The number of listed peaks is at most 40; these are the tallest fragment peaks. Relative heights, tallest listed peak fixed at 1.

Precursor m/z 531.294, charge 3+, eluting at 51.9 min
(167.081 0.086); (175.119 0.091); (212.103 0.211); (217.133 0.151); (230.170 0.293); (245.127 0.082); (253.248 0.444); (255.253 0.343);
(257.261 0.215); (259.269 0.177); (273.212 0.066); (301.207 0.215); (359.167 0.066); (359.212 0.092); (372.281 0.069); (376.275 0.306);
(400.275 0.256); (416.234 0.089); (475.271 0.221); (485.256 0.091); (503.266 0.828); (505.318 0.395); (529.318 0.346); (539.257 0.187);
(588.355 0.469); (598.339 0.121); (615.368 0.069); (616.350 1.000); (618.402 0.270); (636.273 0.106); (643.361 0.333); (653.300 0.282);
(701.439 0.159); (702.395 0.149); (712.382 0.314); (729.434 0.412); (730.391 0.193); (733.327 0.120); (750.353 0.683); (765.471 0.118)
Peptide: [TMT6plex]-EGSLLLPNYNSR
Confidence: firm, 99%
Modified residues: a TMT 6/10/11-plex tag on the N-terminus
Chemical formula: C67[13C]4H115N18[15N]O22
Calculated monoisotopic mass: 1590.8569 Da
Matched intensity: 55%
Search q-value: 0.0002
Residues whose order the peaks leave open: Y9-S11
Ion assignments: {"y1": 175.119, "int(PN)": 212.103, "tag ion": 230.170, "y2-NH3": 245.127, "y3-NH3": 359.167, "b1": 359.212, "b2": 416.234, "a3": 475.271, "b3-H2O": 485.256, "b3": 503.266, "y4": 539.257, "a4": 588.355, "b4-H2O": 598.339, "b4": 616.350, "y5-NH3": 636.273, "y5": 653.300, "a5": 701.439, "b5": 729.434, "y6-NH3": 733.327, "y6": 750.353}
Further peaks fit a co-eluting peptide: [TMT6plex]-AVENSPFLEK[TMT6plex], 3+, precursor 531.31. Ions: y1 376.275, b2 400.275, y2 505.318, b3 529.318, y3 618.402, b4 643.361, b5 730.391, y4 765.471

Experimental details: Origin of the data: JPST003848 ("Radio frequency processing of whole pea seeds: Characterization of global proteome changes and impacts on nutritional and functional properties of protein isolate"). In terms of species, the sample is from Lathyrus oleraceus subsp. oleraceus. Sample conditions: material: seed protein isolate. Digestion: trypsin. Run on Q Exactive.